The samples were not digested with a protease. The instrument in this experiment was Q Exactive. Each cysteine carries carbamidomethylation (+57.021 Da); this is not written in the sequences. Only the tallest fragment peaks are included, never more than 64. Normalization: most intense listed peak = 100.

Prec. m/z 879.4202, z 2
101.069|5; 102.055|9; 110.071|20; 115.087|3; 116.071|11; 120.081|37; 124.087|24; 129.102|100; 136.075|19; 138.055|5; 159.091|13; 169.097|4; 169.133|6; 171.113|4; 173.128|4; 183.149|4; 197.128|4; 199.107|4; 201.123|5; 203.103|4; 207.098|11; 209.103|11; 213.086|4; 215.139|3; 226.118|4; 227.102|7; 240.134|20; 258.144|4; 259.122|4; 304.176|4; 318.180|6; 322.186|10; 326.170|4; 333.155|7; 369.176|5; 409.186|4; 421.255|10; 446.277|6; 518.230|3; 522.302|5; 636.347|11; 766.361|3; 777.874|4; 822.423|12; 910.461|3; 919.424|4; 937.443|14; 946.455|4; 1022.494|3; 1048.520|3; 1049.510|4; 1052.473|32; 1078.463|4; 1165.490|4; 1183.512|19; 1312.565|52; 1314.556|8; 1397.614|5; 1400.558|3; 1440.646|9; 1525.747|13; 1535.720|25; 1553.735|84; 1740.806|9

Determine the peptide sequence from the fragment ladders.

Neutral mass 1756.826 Da (precursor m/z 879.4202, 2+).

The b ladder begins at 1.007 (a proton) and is read from the N-terminus:
b(n) 421.255: +420.248 = a gap (residues unknown)
b(n) 522.302: +101.047 = T
b(n) 636.347: +114.045 = N
b(n) 822.423: +186.076 = W
b(n) 937.443: +115.020 = D
b(n) 1052.473: +115.030 = D
b(n) 1183.512: +131.039 = M
b(n) 1312.565: +129.053 = E
b(n) 1440.646: +128.081 = K
b(n) 1553.735: +113.089 = L/I
Beyond the last b ion, up to the whole peptide (MH+, less water): 186.09 = W

These singly charged ions give only part of the sequence: [420.248]TNWDDMEKLW. L stands for leucine or isoleucine, which have the same mass.

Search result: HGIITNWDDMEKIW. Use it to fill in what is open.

420.248: HGII, 420.249 by calculation
The whole peptide comes to 1756.824 Da, against 1756.826 measured.

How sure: very strong, 99%
Annotation: 318.180 y2, 446.277 y3, 421.255 b4, 522.302 b5, 636.347 b6, 822.423 b7, 937.443 b8, 1052.473 b9, 1183.512 b10, 1312.565 b11, 1440.646 b12, 1553.735 b13, 919.424 b8-H2O, 518.230 b9-NH3++, 1165.490 b10-H2O, 1535.720 b13-H2O, 1525.747 a13, 171.113 internal GI, 197.128 internal IT-H2O, 215.139 internal IT, 240.134 internal EK-H2O, 258.144 internal EK, 102.055 immonium E, 110.071 immonium H, 159.091 immonium W